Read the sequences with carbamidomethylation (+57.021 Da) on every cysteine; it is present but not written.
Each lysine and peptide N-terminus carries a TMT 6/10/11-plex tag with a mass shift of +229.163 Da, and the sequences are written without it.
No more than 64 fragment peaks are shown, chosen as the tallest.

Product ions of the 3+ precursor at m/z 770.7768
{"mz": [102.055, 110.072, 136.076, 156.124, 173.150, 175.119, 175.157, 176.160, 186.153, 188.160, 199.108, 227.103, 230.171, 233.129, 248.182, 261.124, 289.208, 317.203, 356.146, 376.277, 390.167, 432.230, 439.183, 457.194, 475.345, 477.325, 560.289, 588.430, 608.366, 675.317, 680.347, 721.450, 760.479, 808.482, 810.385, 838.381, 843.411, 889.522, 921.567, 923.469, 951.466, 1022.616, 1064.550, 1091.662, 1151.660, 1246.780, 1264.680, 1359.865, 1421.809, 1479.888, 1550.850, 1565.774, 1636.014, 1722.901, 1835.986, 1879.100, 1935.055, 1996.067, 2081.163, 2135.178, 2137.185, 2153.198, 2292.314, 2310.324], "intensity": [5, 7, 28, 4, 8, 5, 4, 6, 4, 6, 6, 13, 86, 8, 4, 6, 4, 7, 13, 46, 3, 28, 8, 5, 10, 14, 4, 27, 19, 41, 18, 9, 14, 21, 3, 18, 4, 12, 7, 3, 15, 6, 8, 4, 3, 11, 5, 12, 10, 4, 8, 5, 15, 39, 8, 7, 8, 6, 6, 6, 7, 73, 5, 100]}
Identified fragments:
376.277 y1 +K
475.345 y2 +V
588.430 y3 +L
760.479 y5 +GD
889.522 y6 +E
1246.780 y7 +K
1359.865 y8 +L
1636.014 y10 +YI
1879.100 y12 +QD
317.203 b1 +S
432.230 b2 +D
560.289 b3 +Q
675.317 b4 +D
838.381 b5 +Y
951.466 b6 +I
1064.550 b7 +L
1421.809 b8 +K
1550.850 b9 +E
1722.901 b11 +GD
1835.986 b12 +L
1935.055 b13 +V
289.208 a1
810.385 a5
923.469 a6
2310.324 precursor
102.055 imm E
136.076 imm Y
230.171 cleaved tag
Proposed peptides:
- SDQDYILKEGDLVK: 99%
Theoretical neutral mass: 2309.3087 Da | Mass error: -0.1 ppm | Matched intensity: 63% | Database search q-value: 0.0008 | Protein match: Proliferation-associated protein 2G4 (PA2G4, Q9UQ80) | Protein positions: 94-107 | Species: Homo sapiens | Precursor neutral mass: 2309.309 Da

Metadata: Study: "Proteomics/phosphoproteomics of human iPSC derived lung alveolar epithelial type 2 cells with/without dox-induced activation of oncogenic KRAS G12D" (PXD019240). The specimen is from Homo sapiens. Recorded for this sample: strain: iPSC line with NKX2-1 GFP and SFTPC tdTomato reporters; material: iPSC-derived alveolar epithelial type 2 cells; genotype: doxycycline-inducible KRAS G12D in AAVS1; extract: whole proteome; tmt mix: doxycycline vs vehicle. Enzymatic digestion was performed using trypsin. MS instrument: Q Exactive HF-X. These are deconvoluted peaks, so an ion of higher charge, the precursor included, can appear at its 1+ m/z.